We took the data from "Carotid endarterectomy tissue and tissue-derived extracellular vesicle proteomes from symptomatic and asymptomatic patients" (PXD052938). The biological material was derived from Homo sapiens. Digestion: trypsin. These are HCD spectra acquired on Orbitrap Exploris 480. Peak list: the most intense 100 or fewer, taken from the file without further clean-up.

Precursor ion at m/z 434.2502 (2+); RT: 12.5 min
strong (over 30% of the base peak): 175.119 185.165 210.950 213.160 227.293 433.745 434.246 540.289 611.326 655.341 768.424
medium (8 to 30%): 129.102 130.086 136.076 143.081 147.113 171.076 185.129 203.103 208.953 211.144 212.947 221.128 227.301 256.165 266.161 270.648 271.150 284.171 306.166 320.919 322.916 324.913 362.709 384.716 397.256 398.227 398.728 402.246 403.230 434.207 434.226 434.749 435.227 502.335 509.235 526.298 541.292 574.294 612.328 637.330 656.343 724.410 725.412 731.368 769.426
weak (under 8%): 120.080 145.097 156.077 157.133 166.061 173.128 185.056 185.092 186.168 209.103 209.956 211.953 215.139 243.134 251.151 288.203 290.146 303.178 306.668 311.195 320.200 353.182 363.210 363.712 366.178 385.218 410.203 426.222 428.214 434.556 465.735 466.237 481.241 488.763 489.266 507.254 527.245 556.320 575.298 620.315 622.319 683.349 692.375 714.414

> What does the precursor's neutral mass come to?
Using (m/z − 1.00728) × 2, the mass is 866.486 Da.

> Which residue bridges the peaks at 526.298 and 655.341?
They sit 129.043 apart, and that matches glutamate (E) (residue mass 129.043).

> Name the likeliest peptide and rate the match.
{"VLEELHK": 0.99}

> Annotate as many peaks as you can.
mz,ion
129.102,y1-H2O
130.086,y1-NH3
147.113,y1
185.165,a2
186.168,a2 M+1
213.160,b2
266.161,y2-H2O
284.171,y2
384.716,y6++
385.218,y6++ M+1
397.256,y3
509.235,int(EELH)
526.298,y4
637.330,y5-H2O
655.341,y5
656.343,y5 M+1
768.424,y6
769.426,y6 M+1

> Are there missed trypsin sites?
No missed sites.

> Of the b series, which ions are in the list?
b2.

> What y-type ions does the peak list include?
y1, y2, y3, y4, y5 and y6.